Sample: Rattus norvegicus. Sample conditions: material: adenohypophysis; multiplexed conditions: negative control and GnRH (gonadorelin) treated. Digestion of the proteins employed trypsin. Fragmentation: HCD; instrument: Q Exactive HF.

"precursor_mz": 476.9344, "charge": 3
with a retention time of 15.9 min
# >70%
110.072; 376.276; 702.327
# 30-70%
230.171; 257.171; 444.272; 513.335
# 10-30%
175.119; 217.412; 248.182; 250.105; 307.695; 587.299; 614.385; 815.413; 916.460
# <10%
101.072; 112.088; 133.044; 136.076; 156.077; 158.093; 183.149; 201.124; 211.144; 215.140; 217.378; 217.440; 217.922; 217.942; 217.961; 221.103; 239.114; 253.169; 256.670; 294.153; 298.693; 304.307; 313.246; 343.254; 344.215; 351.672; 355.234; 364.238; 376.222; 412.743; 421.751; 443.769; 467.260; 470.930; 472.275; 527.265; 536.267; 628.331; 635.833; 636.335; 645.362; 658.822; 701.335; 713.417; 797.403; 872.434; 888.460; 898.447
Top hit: [+229.1629]-NQDDLTHK[+229.1629] [99%]
Modifications: a TMT 6/10/11-plex tag on the N-terminus and a TMT 6/10/11-plex tag on K8; Precursor mass error: +2.7 ppm; Matched intensity: 70%; Bond coverage: 7 of 7; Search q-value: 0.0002; From protein: DNA-directed RNA polymerase subunit (Polr2a, D4A5A6); Residues: 272-279; Measured neutral mass: 1427.781 Da; Order not shown by the fragments: none
Identified fragments: imm Q at 101.07, imm H at 110.07, internal-LT at 215.14, internal-TH-H2O at 221.10, whole tag at 230.17, internal-TH at 239.11, y(2)²⁺ at 257.17, y(3)-H2O²⁺ at 298.69, y(3)²⁺ at 307.70, b(1) at 344.22, y(4)-H2O²⁺ at 355.23, y(4)²⁺ at 364.24, y(1) at 376.28, y(5)-H2O²⁺ at 412.74, y(5)²⁺ at 421.75, precursor-H2O³⁺ at 470.93, b(2) at 472.28, y(2) at 513.34, b(7)²⁺ at 527.27, b(3) at 587.30, y(3) at 614.39, b(4) at 702.33, b(5)-H2O at 797.40, b(5) at 815.41, a(6) at 888.46, b(6)-H2O at 898.45, b(6) at 916.46